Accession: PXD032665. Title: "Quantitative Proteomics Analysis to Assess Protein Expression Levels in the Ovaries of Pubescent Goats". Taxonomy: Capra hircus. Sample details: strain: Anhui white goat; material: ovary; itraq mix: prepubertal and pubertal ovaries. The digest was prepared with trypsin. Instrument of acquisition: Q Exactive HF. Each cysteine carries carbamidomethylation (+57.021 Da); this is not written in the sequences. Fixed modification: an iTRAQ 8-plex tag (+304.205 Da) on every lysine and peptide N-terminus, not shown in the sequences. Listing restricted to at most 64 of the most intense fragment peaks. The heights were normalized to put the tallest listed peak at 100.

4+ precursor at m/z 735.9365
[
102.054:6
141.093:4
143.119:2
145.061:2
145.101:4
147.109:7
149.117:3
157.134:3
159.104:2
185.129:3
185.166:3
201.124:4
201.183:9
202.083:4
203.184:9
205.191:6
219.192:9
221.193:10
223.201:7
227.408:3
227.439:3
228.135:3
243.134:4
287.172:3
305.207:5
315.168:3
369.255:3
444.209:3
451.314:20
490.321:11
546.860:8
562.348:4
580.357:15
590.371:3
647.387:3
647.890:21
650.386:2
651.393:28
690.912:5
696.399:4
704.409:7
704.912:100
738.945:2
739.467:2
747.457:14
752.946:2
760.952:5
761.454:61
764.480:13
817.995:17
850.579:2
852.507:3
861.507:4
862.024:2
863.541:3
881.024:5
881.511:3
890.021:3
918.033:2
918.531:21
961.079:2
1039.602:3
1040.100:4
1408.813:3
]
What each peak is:
451.314	y1
580.357	y2
651.393	y3
764.480	y4
863.541	y5
369.255	b1 2+
490.321	b3 2+
546.860	b4 2+
590.371	b5 2+
647.890	b6 2+
1408.813	b7
704.912	b7 2+
761.454	b8 2+
817.995	b9 2+
861.507	b10 2+
890.021	b11 2+
918.531	b12 2+
1039.602	b14 2+
562.348	y2-H2O
747.457	y4-NH3
696.399	b7-NH3 2+
752.946	b8-NH3 2+
852.507	b10-H2O 2+
881.024	b11-H2O 2+
881.511	b11-NH3 2+
145.061	int SG
157.134	int LA-CO
185.129	int LA
201.124	int LS
228.135	int NI
243.134	int LE
102.054	imm E
1040.100	b14 2+ 13C
Best hit: KLELSDNIISGGLEVLAEK
How sure: almost certain, 99%
Molecular formula: C110[13C]21H226N31[15N]3O40; Calculated monoisotopic mass: 2939.7311 Da; Precursor mass error: -4.8 ppm; Share of listed intensity explained: 75%; Bonds covered: 16 of 18; Neutral mass: 2939.717 Da